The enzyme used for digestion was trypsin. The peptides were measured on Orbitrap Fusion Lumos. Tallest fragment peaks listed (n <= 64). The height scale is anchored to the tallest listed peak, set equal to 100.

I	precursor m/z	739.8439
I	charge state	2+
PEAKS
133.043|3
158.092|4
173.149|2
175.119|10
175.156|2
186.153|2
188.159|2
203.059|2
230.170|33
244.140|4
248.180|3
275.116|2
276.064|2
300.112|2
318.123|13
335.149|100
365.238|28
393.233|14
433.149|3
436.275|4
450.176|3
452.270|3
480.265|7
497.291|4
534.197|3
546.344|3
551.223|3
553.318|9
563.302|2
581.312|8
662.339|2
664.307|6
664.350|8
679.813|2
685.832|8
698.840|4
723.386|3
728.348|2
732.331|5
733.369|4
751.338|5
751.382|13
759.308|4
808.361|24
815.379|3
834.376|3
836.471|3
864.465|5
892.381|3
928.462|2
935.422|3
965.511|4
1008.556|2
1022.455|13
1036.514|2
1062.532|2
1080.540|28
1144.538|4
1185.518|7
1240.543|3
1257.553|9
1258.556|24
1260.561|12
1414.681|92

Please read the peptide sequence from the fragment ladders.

The precursor, m/z 739.8439 with charge state 2+, has neutral mass 1477.673 Da.

y ladder as read from the C-terminus, with water plus a proton (19.018) as the base:
y1 175.119: +156.101 = R
y2 335.149: +160.030 = C(+57.02)
y3 450.176: +115.027 = D
y4 551.223: +101.047 = T
y5 664.307: +113.084 = L/I
y6 751.338: +87.031 = S
MH+ - last y ion: 727.34 = residues not identified by this step

Beginning at a proton (1.007), read the b ions from the N-terminus:
b1 393.233: +392.226 = Y with the terminal +229.16
b2 480.265: +87.032 = S
b3 581.312: +101.047 = T
b4 728.348: +147.036 = M(+15.99)
b5 815.379: +87.031 = S
b6 928.462: +113.083 = L/I
b8 1144.538: +216.076 = a gap that may be D + T, or E + S (this step gives no order)
What remains between the final b ion and the whole peptide (MH+, less water)? 316.13 = a gap that may be C(+57.02) + R (this step gives no order)

Matched peptide: [+229.1629]-YSTM[+15.9949]SITDC[+57.0215]R. Calculated mass: 1477.674 Da. Telling L from I takes more than these masses.

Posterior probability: 99%
Annotated peaks: 133.043: immonium C(cam), 158.092: y1-NH3, 175.119: y1, 230.170: cleaved tag, 318.123: y2-NH3, 335.149: y2, 365.238: a1, 393.233: b1, 433.149: y3-NH3, 450.176: y3, 452.270: a2, 480.265: b2, 534.197: y4-NH3, 551.223: y4, 553.318: a3, 563.302: b3-H2O, 581.312: b3, 664.307: y5, 664.350: b4-CH4SO, 728.348: b4, 751.338: y6, 751.382: b5-CH4SO, 815.379: b5, 834.376: y7-CH4SO, 864.465: b6-CH4SO, 928.462: b6, 935.422: y8-CH4SO, 965.511: b7-CH4SO, 1022.455: y9-CH4SO, 1080.540: b8-CH4SO, 1144.538: b8